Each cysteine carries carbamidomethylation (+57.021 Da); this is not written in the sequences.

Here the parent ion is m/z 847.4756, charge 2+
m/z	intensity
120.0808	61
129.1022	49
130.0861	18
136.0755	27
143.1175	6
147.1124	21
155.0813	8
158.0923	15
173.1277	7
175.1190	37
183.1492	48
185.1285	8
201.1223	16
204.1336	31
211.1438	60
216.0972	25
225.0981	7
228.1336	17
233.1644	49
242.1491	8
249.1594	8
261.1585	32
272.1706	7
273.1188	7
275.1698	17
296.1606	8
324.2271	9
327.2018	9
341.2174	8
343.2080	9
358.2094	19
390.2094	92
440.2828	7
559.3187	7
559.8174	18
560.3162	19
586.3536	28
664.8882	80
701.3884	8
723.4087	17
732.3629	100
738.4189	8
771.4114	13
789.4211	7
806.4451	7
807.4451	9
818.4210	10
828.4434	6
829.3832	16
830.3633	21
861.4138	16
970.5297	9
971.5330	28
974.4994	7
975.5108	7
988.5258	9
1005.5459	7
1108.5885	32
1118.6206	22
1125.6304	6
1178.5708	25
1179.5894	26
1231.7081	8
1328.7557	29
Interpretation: no reliable match
Measured neutral mass: 1692.937 Da

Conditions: Origin (species): Homo sapiens. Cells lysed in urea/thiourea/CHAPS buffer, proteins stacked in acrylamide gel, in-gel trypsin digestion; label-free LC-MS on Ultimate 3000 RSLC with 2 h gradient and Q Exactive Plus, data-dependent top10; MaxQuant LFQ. Recorded for this sample: strain: VM-CUB-1; material: cultured cells; genotype: empty vector control; health: urothelial carcinoma; medium: DMEM GlutaMAX with 10% fetal calf serum. Protein digestion was performed with trypsin. Spectra were acquired by HCD fragmentation.